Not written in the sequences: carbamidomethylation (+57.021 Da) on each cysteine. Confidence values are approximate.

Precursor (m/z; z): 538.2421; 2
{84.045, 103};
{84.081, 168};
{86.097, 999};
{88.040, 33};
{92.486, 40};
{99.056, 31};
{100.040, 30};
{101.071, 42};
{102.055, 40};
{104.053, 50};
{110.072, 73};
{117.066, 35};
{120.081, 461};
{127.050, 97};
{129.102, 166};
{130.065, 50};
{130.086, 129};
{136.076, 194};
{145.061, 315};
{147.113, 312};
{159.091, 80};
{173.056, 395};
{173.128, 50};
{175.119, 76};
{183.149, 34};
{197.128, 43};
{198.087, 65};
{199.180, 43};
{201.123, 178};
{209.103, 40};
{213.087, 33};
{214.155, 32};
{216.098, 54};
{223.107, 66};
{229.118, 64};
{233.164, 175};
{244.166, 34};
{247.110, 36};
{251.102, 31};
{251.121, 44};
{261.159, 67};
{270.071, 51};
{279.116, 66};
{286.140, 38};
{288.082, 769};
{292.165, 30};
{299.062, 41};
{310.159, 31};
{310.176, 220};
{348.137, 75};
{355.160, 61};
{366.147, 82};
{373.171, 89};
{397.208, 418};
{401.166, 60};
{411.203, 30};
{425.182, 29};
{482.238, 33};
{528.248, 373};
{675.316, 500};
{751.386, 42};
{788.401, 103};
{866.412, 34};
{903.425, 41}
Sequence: DGDLFMSYK
Chance of being right: 99%
Modifications: none | Calculated monoisotopic mass: 1074.4692 Da | Share of listed intensity explained: 82% | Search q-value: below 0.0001 | Taxon: Dicentrarchus labrax | Order taken from the database: D1-G2
Ion assignments: y1 (147.113); y2 (310.176); y3 (397.208); y4 (528.248); y5 (675.316); y6 (788.401); y7 (903.425); b2 (173.056); b3 (288.082); b4 (401.166); y1-H2O (129.102); y1-NH3 (130.086); y2-H2O (292.165); b3-H2O (270.071); a1 (88.040); a2 (145.061); a4 (373.171); internal DL-CO (201.123); internal SY-CO (223.107); internal DL (229.118); internal LF-CO (233.164); internal SY (251.102); internal FM-CO (251.121); internal LF (261.159); internal FM (279.116); internal GDL (286.140); internal FMS-H2O (348.137); internal FMS (366.147); immonium K-NH3 (84.081); immonium L/I (86.097); immonium M (104.053); immonium F (120.081); immonium Y (136.076)

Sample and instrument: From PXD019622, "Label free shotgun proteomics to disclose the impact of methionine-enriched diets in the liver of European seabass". The sample was prepared from Dicentrarchus labrax. Sample conditions: material: liver; time: 85 days of feeding. The sample was digested using trypsin. Recorded on Q Exactive.